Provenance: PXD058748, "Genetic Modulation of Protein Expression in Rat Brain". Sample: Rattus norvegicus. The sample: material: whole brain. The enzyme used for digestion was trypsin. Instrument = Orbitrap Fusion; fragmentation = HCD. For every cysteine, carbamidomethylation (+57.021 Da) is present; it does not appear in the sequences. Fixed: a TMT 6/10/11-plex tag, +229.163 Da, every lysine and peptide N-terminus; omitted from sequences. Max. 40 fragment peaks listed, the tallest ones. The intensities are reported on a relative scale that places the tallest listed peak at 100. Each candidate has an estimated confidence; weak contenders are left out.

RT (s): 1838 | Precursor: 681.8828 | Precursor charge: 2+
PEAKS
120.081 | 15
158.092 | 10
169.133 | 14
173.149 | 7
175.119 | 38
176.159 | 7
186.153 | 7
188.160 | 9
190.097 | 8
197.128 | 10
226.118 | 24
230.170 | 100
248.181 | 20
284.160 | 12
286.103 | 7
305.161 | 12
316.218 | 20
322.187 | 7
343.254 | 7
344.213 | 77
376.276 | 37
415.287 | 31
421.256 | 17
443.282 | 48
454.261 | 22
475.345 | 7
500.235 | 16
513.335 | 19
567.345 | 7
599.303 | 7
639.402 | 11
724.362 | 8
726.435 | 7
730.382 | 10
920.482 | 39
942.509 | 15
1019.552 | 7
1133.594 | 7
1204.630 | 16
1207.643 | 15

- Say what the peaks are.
  y1 +R (175.119), y2 +F (322.187), y3 +V (421.256), y6 +SSE (724.362), y8 +PV (920.482), y9 +V (1019.552), b1 +N (344.213), b2 +V (443.282), b4 +PV (639.402), b5 +S (726.435), b7 +SE (942.509), y1-NH3 (158.092), y2-NH3 (305.161), a1 (316.218), a2 (415.287), int(VP-CO) (169.133), int(VP) (197.128), int(PVS) (284.160), int(PVSSE) (500.235), int(PVSSEV) (599.303), immonium F (120.081), tag ion (230.170)

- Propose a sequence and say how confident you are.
  NVPVSSEVFR
Confidence: 0.99

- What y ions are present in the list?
  y1, y2, y3, y6, y8 and y9.

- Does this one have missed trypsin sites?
  No missed cleavages.

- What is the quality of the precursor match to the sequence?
  m/z (calc) = 681.8826; error = +0.3 ppm.